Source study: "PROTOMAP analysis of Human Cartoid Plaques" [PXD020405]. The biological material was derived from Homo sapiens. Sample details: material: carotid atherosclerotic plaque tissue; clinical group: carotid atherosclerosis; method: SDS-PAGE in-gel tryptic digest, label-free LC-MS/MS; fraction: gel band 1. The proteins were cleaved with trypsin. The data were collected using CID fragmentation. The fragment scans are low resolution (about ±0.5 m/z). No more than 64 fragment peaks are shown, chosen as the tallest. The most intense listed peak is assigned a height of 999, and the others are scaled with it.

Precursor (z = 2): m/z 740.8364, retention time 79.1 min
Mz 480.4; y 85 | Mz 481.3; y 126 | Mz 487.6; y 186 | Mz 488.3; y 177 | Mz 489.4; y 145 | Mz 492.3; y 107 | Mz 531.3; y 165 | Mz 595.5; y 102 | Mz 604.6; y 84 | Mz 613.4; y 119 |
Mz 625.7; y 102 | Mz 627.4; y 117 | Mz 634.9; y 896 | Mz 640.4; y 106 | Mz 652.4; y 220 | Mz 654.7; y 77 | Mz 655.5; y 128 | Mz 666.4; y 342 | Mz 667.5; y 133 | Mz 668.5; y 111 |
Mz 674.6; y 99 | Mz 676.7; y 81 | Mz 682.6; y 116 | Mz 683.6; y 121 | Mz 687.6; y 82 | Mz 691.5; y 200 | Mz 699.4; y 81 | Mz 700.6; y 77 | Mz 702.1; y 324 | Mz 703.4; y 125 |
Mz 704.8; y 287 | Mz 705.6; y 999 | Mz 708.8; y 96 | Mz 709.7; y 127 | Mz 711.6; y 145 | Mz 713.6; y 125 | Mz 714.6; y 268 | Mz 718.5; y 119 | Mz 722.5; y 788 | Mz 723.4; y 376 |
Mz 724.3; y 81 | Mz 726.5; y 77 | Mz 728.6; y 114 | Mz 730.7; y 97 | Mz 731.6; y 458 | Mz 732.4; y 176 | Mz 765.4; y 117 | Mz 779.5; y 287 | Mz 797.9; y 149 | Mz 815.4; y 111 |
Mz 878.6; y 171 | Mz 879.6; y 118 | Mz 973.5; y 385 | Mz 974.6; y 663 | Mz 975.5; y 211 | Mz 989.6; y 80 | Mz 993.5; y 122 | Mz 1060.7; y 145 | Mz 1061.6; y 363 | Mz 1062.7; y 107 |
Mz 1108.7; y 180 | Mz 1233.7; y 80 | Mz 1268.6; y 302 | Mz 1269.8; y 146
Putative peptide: VLC[Carbamidomethyl]DDVIC[Propionamide]DETK
Reliability: very likely, 90%
Elemental formula: C60H101N15O24S2; Share of listed intensity explained: 30%; Cleavages seen: 9 of 11; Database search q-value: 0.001; From protein: Collagen alpha-1(I) chain (COL1A1, P02452); Observed mass: 1479.658 Da
Assignments:
  634.9 y10++
  731.6 parent-H2O++
  666.4 y5+
  1268.6 y10+
  779.5 y6+
  691.5 y11++
  1108.7 y9+
  488.3 b4+
  878.6 y7+
  1269.8 y10+ M+1
  667.5 y5+ M+1
  993.5 y8+
  879.6 y7+ M+1
  815.4 b7+
  492.3 y4+
  1233.7 b10+
  989.6 b8+